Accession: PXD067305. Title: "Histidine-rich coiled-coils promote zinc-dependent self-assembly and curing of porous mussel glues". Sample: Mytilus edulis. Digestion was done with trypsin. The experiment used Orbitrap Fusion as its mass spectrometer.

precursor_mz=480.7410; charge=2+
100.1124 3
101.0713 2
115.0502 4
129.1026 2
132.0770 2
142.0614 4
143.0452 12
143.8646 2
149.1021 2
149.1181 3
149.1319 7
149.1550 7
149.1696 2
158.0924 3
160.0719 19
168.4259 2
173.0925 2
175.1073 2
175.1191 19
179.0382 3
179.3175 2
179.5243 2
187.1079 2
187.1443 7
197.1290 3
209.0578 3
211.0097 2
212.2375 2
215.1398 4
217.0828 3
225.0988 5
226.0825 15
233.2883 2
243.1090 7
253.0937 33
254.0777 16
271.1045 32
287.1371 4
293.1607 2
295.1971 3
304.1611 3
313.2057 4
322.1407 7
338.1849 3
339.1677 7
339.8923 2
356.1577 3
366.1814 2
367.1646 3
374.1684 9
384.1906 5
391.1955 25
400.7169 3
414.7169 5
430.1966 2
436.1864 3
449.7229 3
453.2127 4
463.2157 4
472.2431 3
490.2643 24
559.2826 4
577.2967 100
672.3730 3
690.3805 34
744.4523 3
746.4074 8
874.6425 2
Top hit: (fo)-NQLSVSER [0.75]
Fragment matches: [(101.0713, "imm Q"), (115.0502, "a1"), (143.0452, "b1"), (158.0924, "y1-NH3"), (175.1191, "y1"), (187.1079, "int(SV)"), (217.0828, "int(SE)"), (243.1090, "a2"), (253.0937, "b2-H2O"), (254.0777, "b2-NH3"), (271.1045, "b2"), (287.1371, "y2-NH3"), (304.1611, "y2"), (366.1814, "b3-H2O"), (367.1646, "b3-NH3"), (374.1684, "y3-NH3"), (384.1906, "b3"), (391.1955, "y3"), (400.7169, "y7-H2O^2"), (453.2127, "b4-H2O"), (490.2643, "y4"), (559.2826, "y5-H2O"), (577.2967, "y5"), (672.3730, "y6-H2O"), (690.3805, "y6")]